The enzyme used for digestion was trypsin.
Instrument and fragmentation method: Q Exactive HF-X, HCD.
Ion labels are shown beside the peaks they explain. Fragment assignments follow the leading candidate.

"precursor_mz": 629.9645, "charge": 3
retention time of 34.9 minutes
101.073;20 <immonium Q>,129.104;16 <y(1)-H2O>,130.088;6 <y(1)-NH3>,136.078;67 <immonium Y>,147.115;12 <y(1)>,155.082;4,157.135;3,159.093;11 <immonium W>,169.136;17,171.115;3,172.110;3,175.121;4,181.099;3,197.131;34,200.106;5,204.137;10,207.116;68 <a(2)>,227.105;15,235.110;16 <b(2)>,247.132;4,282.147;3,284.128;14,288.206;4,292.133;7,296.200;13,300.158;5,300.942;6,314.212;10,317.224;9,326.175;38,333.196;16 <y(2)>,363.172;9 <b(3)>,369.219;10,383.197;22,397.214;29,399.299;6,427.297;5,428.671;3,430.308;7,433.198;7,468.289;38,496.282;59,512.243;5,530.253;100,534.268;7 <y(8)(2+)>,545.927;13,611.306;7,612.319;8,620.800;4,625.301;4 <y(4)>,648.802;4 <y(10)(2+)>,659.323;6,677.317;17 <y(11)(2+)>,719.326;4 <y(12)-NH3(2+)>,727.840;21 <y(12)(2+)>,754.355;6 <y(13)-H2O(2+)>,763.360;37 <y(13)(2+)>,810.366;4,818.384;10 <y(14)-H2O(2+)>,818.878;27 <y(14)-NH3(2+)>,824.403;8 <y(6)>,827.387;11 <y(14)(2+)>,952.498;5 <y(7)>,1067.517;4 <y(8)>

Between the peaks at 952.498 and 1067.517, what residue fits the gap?
The residue matching the gap of 115.019 is aspartate (D), residue mass 115.027.

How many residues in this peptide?
16 residues.

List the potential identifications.
AYQATGNDDKAQEYWK
Chance of being right: 99%

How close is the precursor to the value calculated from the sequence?
The theoretical value, m/z 629.9551, yields a relative error of +14.9 ppm.

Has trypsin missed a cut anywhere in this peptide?
Missed after K10; count 1.

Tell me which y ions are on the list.
y1, y2, y4, y6, y7, y8, y10, y11, y12, y13 and y14.

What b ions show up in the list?
b2 and b3.